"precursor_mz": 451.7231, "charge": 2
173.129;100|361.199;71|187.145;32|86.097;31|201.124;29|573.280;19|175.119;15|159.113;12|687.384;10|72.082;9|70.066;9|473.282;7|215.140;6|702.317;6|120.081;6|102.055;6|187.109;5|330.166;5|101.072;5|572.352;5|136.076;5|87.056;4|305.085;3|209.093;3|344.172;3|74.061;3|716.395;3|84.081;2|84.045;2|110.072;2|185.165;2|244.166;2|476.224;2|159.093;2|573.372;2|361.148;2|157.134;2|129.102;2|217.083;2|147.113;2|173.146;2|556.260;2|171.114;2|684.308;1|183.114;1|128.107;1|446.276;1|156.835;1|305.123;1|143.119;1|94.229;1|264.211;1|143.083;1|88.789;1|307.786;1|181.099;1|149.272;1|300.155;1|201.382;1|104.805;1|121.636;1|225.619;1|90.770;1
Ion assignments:
y_1+ +R	175.12
y_2+ +W	361.20
y_3+ +D	476.22
y_4+ +P	573.28
y_5+ +E	702.32
b_2+ +SL	201.12
b_3+ +E	330.17
y_2-NH3+	344.17
y_5-H2O+	684.31
b_2-H2O+	183.11
a_2+	173.13
Imm-P	70.07
Imm-E-H2O	84.05
Imm-L/I	86.10
Imm-E	102.06
Imm-W	159.09
What it could be: {"SLEPDWR": "99%"}
Calculated monoisotopic mass: 901.4294 Da; Mass error: +2.5 ppm; Cleavages seen: 5 of 6; Organism: Sordaria macrospora; Neutral mass: 901.432 Da; Residues the ladder does not order: S1-L2

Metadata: Species of origin: Sordaria macrospora. Sample conditions: genotype: wild type; medium: SWG medium. Protein cleavage by trypsin. Spectra were acquired by HCD fragmentation; the instrument was Q Exactive HF.